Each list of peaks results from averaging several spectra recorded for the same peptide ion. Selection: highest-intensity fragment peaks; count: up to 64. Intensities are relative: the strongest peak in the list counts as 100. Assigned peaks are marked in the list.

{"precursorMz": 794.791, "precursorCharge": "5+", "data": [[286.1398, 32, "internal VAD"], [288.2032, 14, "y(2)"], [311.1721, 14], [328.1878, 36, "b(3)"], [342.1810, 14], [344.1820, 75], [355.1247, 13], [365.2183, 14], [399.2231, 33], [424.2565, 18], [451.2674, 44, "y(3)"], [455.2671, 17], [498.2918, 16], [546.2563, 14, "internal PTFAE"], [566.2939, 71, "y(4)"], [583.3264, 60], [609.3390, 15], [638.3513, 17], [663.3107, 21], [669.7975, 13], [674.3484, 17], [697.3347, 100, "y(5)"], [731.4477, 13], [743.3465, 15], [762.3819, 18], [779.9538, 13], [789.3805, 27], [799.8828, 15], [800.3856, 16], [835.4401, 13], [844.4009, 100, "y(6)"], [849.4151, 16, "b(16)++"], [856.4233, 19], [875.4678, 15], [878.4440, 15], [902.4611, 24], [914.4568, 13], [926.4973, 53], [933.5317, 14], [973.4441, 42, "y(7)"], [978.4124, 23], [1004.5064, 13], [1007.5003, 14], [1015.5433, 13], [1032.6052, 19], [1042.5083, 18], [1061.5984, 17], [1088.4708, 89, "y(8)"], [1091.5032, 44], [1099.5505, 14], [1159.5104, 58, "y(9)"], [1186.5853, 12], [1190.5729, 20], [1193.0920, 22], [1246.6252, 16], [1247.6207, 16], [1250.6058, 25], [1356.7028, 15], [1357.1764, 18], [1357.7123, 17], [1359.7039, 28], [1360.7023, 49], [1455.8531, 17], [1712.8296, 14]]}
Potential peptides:
- LVDPEAFGVHGIADEFLLDKPTFAEVADEFMDYIR (probable)
Modifications: none
Monoisotopic mass: 3968.9183 Da
Source protein: DNA polymerase III subunit epsilon (dnaQ, P03007)
Residues: 57-91
Stretches of unproven order: L1-D3, P4-F16, L17-V26, I34-R35

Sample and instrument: The sample was obtained from Escherichia coli. The fragmentation method was HCD.